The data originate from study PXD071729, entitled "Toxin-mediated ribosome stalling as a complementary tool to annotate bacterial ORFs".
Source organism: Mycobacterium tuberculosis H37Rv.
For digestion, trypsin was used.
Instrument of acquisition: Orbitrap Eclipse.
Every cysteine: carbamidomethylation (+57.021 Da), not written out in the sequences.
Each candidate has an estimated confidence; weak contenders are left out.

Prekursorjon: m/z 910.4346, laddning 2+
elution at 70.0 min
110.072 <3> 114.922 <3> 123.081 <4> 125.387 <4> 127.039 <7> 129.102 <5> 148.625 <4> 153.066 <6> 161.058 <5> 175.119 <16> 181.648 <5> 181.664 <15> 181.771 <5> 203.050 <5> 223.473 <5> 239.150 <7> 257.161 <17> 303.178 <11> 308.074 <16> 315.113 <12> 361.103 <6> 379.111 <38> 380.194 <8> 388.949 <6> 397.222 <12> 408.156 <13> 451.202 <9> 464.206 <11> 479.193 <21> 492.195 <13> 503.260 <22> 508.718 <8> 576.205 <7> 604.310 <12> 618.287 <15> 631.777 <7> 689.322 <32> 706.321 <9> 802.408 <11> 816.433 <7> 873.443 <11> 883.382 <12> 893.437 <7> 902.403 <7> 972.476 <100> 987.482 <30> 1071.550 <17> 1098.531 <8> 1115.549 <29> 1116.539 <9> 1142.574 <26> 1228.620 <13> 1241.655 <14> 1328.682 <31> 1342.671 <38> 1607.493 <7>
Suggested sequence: CM[+15.9949]AISVAVPVGDQTAER (almost certain)
Mods: oxidation on M2
Molecular formula: C74H126N22O27S2
Monoisotopic mass: 1818.8604 Da
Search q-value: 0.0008
Protein: methylmalonate-semialdehyde dehydrogenase (CoA acylating) (mmsA, O53816)
Protein positions: 282-298
Protein's organism: Mycobacterium tuberculosis
Observed mass: 1818.855 Da
Ion assignments:
- 175.119: y_1
- 604.310: y_5
- 972.476: y_9
- 1071.550: y_10
- 1142.574: y_11
- 1241.655: y_12
- 1328.682: y_13
- 308.074: b_2
- 379.111: b_3
- 492.195: b_4
- 315.113: b_3-CH4SO
- 361.103: b_3-H2O